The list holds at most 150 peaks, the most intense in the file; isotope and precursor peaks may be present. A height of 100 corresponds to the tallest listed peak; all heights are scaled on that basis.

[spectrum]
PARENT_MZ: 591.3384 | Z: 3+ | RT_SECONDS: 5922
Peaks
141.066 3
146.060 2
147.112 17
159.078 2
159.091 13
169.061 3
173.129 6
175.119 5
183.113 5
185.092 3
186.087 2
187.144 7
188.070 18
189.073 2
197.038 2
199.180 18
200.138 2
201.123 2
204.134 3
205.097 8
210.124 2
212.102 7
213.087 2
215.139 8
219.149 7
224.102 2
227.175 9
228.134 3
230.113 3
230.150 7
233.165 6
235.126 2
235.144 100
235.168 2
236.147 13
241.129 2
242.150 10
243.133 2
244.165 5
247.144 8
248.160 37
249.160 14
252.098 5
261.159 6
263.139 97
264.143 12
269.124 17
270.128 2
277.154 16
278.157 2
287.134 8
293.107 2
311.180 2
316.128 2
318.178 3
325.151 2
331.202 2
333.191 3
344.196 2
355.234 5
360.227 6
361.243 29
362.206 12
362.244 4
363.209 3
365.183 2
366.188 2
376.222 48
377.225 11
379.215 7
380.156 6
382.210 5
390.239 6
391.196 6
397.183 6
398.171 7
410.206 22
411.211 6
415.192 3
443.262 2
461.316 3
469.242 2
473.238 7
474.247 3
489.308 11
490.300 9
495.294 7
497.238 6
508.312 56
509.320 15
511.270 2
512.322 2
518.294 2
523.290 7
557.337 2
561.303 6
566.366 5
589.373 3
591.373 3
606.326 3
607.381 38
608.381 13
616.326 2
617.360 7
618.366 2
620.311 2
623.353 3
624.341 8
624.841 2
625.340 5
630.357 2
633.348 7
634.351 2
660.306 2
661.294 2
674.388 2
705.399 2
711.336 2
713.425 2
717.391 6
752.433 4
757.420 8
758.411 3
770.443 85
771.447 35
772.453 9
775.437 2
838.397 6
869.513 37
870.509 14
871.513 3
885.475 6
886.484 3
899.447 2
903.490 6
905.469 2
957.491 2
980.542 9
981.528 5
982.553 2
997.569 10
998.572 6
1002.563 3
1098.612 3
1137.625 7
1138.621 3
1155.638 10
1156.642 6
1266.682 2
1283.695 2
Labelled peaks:
y1+: 147.11
y2+: 248.16
y3+: 361.24
y4+: 508.31
y5+: 607.38
y6+: 770.44
y7+: 869.51
y8+: 997.57
y9+: 1098.61
y10+: 1155.64
y11+: 1283.70
b2+: 263.14
b3+: 376.22
b4+: 489.31
b5+: 617.36
b6+: 674.39
b7+: 775.44
b8+: 903.49
b9+: 1002.56
y2-H2O+: 230.15
y4-H2O+: 490.30
y5-H2O+: 589.37
y6-H2O+: 752.43
y8-NH3+: 980.54
y10-H2O+: 1137.63
y11-H2O++: 633.35
b7-H2O+: 757.42
b7-NH3+: 758.41
b8-H2O+: 885.48
a2+: 235.14
internal QG: 186.09
internal LT-CO: 187.14
internal LI-CO: 199.18
internal QV-CO: 200.14
internal TQ-H2O: 212.10
internal LT: 215.14
internal VF-CO: 219.15
internal LI: 227.18
internal QV: 228.13
internal TQ: 230.11
internal FL-CO: 233.17
internal IQ: 242.15
internal VF: 247.14
internal YL-CO: 249.16
internal FL: 261.16
internal QGT-H2O: 269.12
internal YL: 277.15
internal QGT: 287.13
internal LIQ: 355.23
internal VFL: 360.23
internal VYV: 362.21
internal YLI: 390.24
internal QVY: 391.20
internal YVF: 410.21
internal QGTQ: 415.19
internal YLIQ: 518.29
internal YVFL: 523.29
a2+ M+1: 236.15
b2+ M+1: 264.14
internal QGT-H2O M+1: 270.13
internal YL M+1: 278.16
y3+ M+1: 362.24
internal VYV M+1: 363.21
b3+ M+1: 377.23
internal YVF M+1: 411.21
y5+ M+1: 608.38
b5+ M+1: 618.37
y6+ M+1: 771.45
y6+ M+2: 772.45
y7+ M+1: 870.51
y7+ M+2: 871.51
b8-H2O+ M+1: 886.48
y8+ M+1: 998.57
y10-H2O+ M+1: 1138.62
y10+ M+1: 1156.64
Sequences that fit:
1. VYLIQGTQVYVFLTK - 99%
PTMs: none | Chemical formula: C86H134N18O22 | Monoisotopic mass: 1770.9920 Da | Precursor mass error: +0.8 ppm | Matched intensity: 78% | Source protein: Hemopexin (Hpx, P20059) | Residues: 316-330

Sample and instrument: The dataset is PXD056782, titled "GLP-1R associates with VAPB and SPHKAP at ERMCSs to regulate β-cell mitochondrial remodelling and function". Biological source: Rattus norvegicus. Anti-FLAG bead pull-down of SNAP/FLAG-hGLP-1R from INS-1 832/3 lysates; on-bead trypsin digestion in 1 M urea, C18 desalting; nano-LC on 75 cm C18 column, 90 min gradient; Q Exactive positive-mode DDA top-12 HCD. Experimental condition: material: beta cell line (insulinoma cells); extract: anti-FLAG co-immunoprecipitate, on-bead tryptic digest. The proteins underwent trypsin digestion. Acquisition details: instrument Q Exactive, fragmentation HCD.